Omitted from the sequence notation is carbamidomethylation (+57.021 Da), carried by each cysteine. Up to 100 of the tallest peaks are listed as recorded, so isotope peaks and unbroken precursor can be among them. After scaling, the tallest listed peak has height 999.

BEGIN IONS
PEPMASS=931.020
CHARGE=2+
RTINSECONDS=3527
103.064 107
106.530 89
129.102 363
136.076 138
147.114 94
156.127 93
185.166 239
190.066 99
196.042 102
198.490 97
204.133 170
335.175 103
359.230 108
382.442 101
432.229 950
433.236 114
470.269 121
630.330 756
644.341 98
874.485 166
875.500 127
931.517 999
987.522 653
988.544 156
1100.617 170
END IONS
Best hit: LVEQYKLPFLPTPMGK
Chance of being right: 99%
Mods: none
Molecular formula: C89H141N19O22S
Calculated mass: 1860.0219 Da
Bond coverage: 9 of 15
Protein: 2-hydroxyacyl-CoA lyase 1 (HACL1, Q9UJ83)
Protein positions: 236-251
Organism: Homo sapiens
Neutral mass: 1860.025 Da
Explained peaks: 147.114 y1 | 204.133 y2 | 335.175 y3 | 432.229 y4 | 630.330 y6 | 987.522 y9 | 1100.617 y10 | 874.485 y15++ | 470.269 b4 | 129.102 y1-H2O | 185.166 a2 | 136.076 Y immonium | 433.236 y4 13C

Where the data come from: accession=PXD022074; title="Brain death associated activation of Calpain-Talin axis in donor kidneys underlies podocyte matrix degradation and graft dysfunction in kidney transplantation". The sample is from Homo sapiens. The sample: run type: fraction series; material: kidney cortex biopsy, pooled; fraction: gel slice 12. Protease for the digest: trypsin. The data come from Q Exactive HF.